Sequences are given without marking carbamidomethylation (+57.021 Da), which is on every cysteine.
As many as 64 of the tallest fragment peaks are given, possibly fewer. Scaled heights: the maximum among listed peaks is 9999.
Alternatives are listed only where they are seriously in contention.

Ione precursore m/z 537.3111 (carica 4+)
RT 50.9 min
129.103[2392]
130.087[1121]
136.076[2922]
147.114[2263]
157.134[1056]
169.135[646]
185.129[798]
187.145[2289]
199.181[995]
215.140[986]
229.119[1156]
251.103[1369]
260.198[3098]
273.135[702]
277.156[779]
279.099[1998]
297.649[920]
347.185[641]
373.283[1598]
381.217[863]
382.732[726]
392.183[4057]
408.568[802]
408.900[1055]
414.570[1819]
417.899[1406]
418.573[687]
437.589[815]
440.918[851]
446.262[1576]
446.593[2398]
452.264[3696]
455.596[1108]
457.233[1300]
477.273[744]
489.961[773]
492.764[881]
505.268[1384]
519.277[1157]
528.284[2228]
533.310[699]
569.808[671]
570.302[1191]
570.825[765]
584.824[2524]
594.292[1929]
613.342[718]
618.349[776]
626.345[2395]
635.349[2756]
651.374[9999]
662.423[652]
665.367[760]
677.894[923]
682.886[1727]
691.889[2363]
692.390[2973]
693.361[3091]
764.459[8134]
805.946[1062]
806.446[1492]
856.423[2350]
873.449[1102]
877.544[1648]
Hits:
1. NWRHVYKALTLLDYLIK (50%)
2. NWRHVYKALTLLDYLLK (50%)
The sequence fits with Ile and with Leu.
Precursor neutral mass: 2145.215 Da
Fragment assignments, assuming the first: y1 = 147.11, y2 = 260.20, y3 = 373.28, y3(2+) = 187.15, y5 = 651.37, y6 = 764.46, y6(2+) = 382.73, y7 = 877.54, b3 = 457.23, b3(2+) = 229.12, b4 = 594.29, b4(2+) = 297.65, b5 = 693.36, b5(2+) = 347.19, b6 = 856.42, b7(2+) = 492.76, b8(2+) = 528.28, b9(2+) = 584.82, b10(2+) = 635.35, b11(2+) = 691.89, b13(2+) = 805.95, y1-18 = 129.10, y1-17 = 130.09, b8-18(2+) = 519.28, b10-18(2+) = 626.35, b11-18(2+) = 682.89, a2 = 273.14, a5 = 665.37, int AL-28 = 157.13, int AL = 185.13, int LT = 215.14, int DY-28 = 251.10, int YL = 277.16, int DY = 279.10, int LDY = 392.18, int LLDY = 505.27, immonium Y = 136.08, b11(2+) iso1 = 692.39, b13(2+) iso1 = 806.45

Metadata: Organism(s): Homo sapiens. The digestion used trypsin. Acquired with HCD fragmentation.